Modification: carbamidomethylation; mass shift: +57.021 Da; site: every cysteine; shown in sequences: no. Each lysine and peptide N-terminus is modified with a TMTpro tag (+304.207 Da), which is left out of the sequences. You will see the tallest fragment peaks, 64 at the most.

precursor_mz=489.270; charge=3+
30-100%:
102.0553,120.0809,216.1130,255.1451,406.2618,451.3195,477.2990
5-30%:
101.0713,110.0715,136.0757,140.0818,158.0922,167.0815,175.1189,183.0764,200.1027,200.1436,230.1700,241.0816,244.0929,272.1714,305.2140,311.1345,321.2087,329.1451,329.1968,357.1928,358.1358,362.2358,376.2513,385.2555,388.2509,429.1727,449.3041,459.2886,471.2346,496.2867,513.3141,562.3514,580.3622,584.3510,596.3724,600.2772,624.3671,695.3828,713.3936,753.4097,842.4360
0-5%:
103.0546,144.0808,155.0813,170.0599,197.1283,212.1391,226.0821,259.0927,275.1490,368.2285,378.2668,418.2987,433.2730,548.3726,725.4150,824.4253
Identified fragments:
120.0809 → F immonium
477.2990 → b2
102.0553 → E immonium
406.2618 → b1
255.1451 → y2-NH3
272.1714 → y2
624.3671 → b3
584.3510 → y5
175.1189 → y1
513.3141 → y4
713.3936 → y6
753.4097 → b4
385.2555 → y3
305.2140 → whole tag
596.3724 → a3
200.1027 → int(AQ)
101.0713 → Q immonium
842.4360 → y7
449.3041 → a2
459.2886 → b2-H2O
496.2867 → y4-NH3
311.1345 → int(EAQ-H2O)
241.0816 → int(EE-H2O)
695.3828 → y6-H2O
158.0922 → y1-NH3
329.1451 → int(EAQ)
725.4150 → a4
368.2285 → y3-NH3
824.4253 → y7-H2O
378.2668 → a1
259.0927 → int(EE)
Candidate peptides:
#1 TAFEEAQLPR: very high, 99%
Modified residues: only the fixed ones
Theoretical neutral mass: 1464.7897 Da
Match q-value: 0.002
Protein match: Coiled-coil domain-containing protein 124 (CCDC124, Q96CT7)
Position in protein: 174-183
Species: Homo sapiens
Cleavage: one end was not made by the enzyme

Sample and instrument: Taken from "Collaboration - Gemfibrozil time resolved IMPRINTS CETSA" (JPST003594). The sample analysed here came from Homo sapiens. Time-resolved IMPRINTS-CETSA (thermal shift proteomics) study of PC3 prostate cancer cells treated with 1 mM gemfibrozil, to find proteins whose thermal stability changes over time after treatment. DMSO control and four treatment times (30 min, 2 h, 6 h, 12 h) in three biological replicates were TMT16-multiplexed per heating temperature and fractionated before LC-MS. Sample conditions: strain: PC3; fraction: 5. The peptides result from digestion with trypsin. Recorded with HCD fragmentation (instrument: Q Exactive).